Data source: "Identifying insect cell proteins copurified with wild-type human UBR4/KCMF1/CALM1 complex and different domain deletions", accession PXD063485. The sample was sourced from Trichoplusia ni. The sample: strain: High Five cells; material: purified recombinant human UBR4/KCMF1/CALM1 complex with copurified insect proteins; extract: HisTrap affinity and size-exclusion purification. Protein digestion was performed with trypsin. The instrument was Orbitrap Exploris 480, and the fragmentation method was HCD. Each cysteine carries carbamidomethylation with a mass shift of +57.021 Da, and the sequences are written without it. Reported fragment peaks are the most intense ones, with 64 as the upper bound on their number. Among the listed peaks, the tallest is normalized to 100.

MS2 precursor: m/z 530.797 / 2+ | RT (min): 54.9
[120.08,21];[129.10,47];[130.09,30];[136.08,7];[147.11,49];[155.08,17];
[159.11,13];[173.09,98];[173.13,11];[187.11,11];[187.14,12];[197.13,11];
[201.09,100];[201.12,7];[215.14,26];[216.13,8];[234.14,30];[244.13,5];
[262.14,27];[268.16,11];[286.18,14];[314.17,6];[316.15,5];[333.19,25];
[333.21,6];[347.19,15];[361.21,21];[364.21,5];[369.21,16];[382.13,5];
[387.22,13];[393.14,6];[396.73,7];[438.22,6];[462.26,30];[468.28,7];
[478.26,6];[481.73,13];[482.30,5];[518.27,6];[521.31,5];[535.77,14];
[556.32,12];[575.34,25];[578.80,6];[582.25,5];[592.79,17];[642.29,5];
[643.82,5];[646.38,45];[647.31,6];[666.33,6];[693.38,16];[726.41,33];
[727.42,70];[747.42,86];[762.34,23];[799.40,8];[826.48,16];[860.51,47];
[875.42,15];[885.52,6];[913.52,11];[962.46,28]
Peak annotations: 147.11 y1, 262.14 y2, 361.21 y3, 462.26 y4, 575.34 y5, 646.38 y6, 747.42 y7, 860.51 y8, 201.09 b2, 314.17 b3, 129.10 y1-H2O, 130.09 y1-NH3, 244.13 y2-H2O, 173.09 a2, 286.18 a3, 173.13 int(TV-CO), 187.14 int(IT-CO), 197.13 int(IT-H2O), 201.12 int(TV), 215.14 int(IT), 316.15 int(TVD), 387.22 int(TALT)
Match: AEITALTVDK, probability 99%
Modified residues: none
Formula: C46H81N11O17
Monoisotopic mass: 1059.5812 Da
Protein match: Uncharacterized protein LOC113505135 (LOC113505135, A0A7E5WSA1)
Position in protein: 440-449
Neutral mass: 1059.579 Da